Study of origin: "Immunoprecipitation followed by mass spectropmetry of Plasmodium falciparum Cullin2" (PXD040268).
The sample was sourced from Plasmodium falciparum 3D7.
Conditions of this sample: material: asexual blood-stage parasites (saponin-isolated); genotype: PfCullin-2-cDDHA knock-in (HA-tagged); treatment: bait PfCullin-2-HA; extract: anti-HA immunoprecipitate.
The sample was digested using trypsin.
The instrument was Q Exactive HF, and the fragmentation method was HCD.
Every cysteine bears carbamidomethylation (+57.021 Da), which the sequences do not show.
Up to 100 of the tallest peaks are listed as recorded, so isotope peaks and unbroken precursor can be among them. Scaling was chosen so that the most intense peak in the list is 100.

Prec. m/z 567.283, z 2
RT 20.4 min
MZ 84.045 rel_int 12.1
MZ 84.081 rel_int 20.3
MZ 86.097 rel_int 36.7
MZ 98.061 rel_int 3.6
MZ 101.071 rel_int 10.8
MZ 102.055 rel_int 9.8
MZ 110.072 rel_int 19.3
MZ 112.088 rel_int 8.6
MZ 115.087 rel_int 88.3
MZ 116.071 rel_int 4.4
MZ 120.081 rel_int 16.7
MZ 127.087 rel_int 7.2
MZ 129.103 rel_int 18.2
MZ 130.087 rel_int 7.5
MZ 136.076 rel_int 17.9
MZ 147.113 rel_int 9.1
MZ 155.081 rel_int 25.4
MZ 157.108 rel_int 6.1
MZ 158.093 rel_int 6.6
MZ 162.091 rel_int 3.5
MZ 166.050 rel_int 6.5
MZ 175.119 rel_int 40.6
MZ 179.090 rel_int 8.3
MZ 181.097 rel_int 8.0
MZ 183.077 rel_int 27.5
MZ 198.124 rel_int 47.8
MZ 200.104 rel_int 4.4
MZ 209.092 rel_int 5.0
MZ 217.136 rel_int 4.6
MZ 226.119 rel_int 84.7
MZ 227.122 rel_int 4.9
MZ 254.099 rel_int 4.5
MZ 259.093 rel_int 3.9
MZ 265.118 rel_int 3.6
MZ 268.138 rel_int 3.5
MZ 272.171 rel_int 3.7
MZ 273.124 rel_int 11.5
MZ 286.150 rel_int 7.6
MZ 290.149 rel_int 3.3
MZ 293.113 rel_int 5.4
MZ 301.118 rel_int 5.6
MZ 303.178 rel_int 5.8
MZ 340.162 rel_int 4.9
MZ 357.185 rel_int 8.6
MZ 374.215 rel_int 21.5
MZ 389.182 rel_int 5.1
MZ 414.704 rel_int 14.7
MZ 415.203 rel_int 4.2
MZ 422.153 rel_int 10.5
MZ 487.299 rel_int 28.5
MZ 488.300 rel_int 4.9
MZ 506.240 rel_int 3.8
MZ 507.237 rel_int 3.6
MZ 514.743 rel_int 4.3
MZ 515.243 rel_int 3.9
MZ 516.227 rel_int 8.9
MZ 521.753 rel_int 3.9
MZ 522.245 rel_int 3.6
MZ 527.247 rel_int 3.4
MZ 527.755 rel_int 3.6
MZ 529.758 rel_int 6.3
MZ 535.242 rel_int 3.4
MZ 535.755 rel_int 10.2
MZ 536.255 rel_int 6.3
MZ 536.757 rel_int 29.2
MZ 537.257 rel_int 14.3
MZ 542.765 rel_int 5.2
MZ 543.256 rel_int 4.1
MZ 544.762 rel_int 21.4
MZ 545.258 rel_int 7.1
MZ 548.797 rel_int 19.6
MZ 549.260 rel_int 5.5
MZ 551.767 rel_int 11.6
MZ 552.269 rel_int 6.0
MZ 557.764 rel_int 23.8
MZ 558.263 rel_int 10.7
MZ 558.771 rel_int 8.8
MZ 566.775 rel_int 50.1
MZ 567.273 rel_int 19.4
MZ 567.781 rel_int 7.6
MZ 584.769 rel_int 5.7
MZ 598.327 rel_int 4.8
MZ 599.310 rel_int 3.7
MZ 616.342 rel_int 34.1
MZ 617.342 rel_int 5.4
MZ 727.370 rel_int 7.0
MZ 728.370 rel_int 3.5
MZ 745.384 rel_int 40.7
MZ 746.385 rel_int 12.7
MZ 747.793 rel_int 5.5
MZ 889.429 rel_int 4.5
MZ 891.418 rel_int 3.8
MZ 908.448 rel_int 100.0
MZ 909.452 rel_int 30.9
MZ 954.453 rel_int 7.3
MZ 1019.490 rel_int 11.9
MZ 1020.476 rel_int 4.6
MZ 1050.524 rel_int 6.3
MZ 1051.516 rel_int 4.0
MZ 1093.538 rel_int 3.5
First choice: (+26)-AQYEEIAQR
Estimated probability: 0.85
Modifications: an acetaldehyde adduct on the N-terminus; Calculated monoisotopic mass: 1132.5513 Da; Explained intensity: 49%; Bonds covered: 8 of 8; Observed mass: 1132.551 Da
Peaks accounted for: 84.05: Imm-E-H2O, 86.10: Imm-L/I, 98.06: b1, 101.07: Imm-Q, 102.06: Imm-E, 112.09: Imm-R-NH3, 136.08: Imm-Y, 157.11: y1-H2O, 158.09: y1-NH3, 175.12: y1, 198.12: a2, 200.10: int. AQ, 209.09: b2-NH3, 226.12: b2, 227.12: b2 iso1, 259.09: int. EE, 265.12: int. YE-CO, 286.15: y2-NH3, 293.11: int. YE, 303.18: y2, 357.19: y3-NH3, 374.22: y3, 389.18: b3, 422.15: int. YEE, 487.30: y4, 488.30: y4 iso1, 535.24: int. YEEI, 598.33: y5-H2O, 599.31: y5-NH3, 616.34: y5, 617.34: y5 iso1, 727.37: y6-H2O, 728.37: y6-H2O iso1, 745.38: y6, 746.39: y6 iso1, 891.42: y7-NH3, 908.45: y7, 909.45: y7 iso1